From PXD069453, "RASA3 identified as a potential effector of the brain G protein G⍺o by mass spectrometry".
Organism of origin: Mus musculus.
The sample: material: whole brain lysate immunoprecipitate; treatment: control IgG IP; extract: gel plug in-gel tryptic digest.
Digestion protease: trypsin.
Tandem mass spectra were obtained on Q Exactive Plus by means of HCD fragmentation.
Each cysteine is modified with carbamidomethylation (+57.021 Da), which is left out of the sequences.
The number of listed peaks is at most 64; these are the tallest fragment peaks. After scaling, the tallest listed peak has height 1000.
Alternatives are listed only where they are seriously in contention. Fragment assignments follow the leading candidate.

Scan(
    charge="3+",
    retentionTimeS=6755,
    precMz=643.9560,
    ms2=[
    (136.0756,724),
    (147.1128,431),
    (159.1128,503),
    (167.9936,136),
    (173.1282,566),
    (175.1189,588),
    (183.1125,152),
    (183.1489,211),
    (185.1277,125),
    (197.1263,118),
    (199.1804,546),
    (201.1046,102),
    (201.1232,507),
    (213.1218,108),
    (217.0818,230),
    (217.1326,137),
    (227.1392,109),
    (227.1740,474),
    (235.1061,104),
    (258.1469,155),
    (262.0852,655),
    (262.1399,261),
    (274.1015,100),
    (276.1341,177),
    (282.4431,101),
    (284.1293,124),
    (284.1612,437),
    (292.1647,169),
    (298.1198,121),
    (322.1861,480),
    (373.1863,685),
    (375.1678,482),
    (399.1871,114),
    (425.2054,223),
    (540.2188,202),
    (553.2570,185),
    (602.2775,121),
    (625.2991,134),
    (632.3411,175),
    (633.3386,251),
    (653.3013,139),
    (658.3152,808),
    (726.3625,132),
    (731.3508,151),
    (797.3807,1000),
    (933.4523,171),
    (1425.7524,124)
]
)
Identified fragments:
- 797.3807: y6
- 136.0756: immonium Y
- 373.1863: internal PFQ
- 262.0852: b2
- 375.1678: b3
- 262.1399: y2
- 425.2054: y3
- 553.2570: y4
- 731.3508: b6
- 399.1871: y6(2+)
- 274.1015: internal TGD
Peptide: TCLLNETGDEPFQYKN(deam) (90%)
PTMs: deamidation on N16
Formula: C83H124N20O31S
Calculated monoisotopic mass: 1928.8462 Da
Matched intensity: 33%
Bond coverage: 7 of 15
Precursor neutral mass: 1928.846 Da